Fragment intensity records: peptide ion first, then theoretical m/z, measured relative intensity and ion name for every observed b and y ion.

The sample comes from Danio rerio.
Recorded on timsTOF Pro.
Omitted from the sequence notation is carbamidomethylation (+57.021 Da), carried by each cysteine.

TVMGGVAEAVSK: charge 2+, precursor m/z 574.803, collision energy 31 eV
201.123	9	b2
234.145	4	y2
332.164	4	b3
333.213	3	y3
389.185	3	b4
404.250	20	y4
446.207	9	b5
533.293	12	y5
545.275	3	b6
604.330	30	y6
616.312	1	b7
703.398	9	y7
745.355	7	b8
760.420	21	y8
816.392	2	b9
817.441	1	y9
915.460	2	b10
948.482	100	y10
1047.550	1	y11

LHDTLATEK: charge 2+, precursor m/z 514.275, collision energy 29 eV
251.150	51	b2
276.155	34	y2
366.177	73	b3
377.203	68	y3
448.240	100	y4
467.225	89	b4
561.324	13	y5
580.309	34	b5
651.346	55	b6
662.372	67	y6
752.394	21	b7
777.399	53	y7
881.436	18	b8
914.458	26	y8

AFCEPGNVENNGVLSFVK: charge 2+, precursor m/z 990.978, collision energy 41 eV
379.143	100	b3
393.250	63	y3
480.282	39	y4
508.186	58	b4
593.366	37	y5
605.239	18	b5
662.260	14	b6
692.434	21	y6
749.456	34	y7
776.303	30	b7
863.499	16	y8
875.372	44	b8
977.541	33	y9
1004.414	6	b9
1106.584	14	y10
1205.652	23	y11
1232.500	5	b11
1289.521	7	b12
1473.770	8	y14

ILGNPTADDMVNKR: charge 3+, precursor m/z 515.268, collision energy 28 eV
398.240	8	b4
417.257	9	y3
439.213	33	y7^2+
516.325	59	y4
525.256	38	y9^2+
573.782	100	y10^2+
647.366	24	y5
659.314	42	y12^2+
715.856	35	y13^2+
877.420	62	y7
948.457	8	y8
1049.504	21	y9

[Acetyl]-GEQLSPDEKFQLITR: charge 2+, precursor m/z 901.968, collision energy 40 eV
229.082	62	b2
276.167	15	y2
357.140	100	b3
389.251	75	y3
470.225	74	b4
502.335	58	y4
557.257	85	b5
630.393	21	y5
654.309	25	b6
769.336	14	b7
777.462	25	y6
898.379	12	b8
905.557	33	y7
1034.599	51	y8
1149.626	32	y9
1246.679	66	y10
1333.711	40	y11
1446.795	11	y12
1628.817	12	b14

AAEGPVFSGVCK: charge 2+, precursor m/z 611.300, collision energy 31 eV
272.124	36	b3
307.143	82	y2
329.146	41	b4
406.212	19	y3
426.198	10	b5
463.233	40	y4
525.267	8	b6
550.265	100	y5
672.335	20	b7
697.334	51	y6
759.367	19	b8
796.402	10	y7
816.389	7	b9
893.455	24	y8
915.457	9	b10
950.476	17	y9
1079.519	17	y10
1150.556	10	y11

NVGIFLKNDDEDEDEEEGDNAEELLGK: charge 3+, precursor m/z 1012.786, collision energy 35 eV
317.218	66	y3
531.293	68	b5
559.345	70	y5
644.377	82	b6
652.304	100	y12^2+
688.388	48	y6
759.425	18	y7
774.339	38	y14^2+
988.495	24	y9
1018.409	52	y18^2+
1024.932	86	b18^2+
1174.985	84	b21^2+
1360.570	62	b24^2+

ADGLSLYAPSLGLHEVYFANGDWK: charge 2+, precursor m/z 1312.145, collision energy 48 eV
333.192	54	y2
444.209	72	b5
448.219	85	y3
505.241	87	y4
557.293	77	b6
619.283	92	y5
690.321	23	y6
720.356	23	b7
791.393	56	b8
837.389	23	y7
888.446	56	b9
1000.452	100	y8
1088.562	46	b11
1099.521	23	y9
1228.563	23	y10
1258.668	51	b13
1365.622	23	y11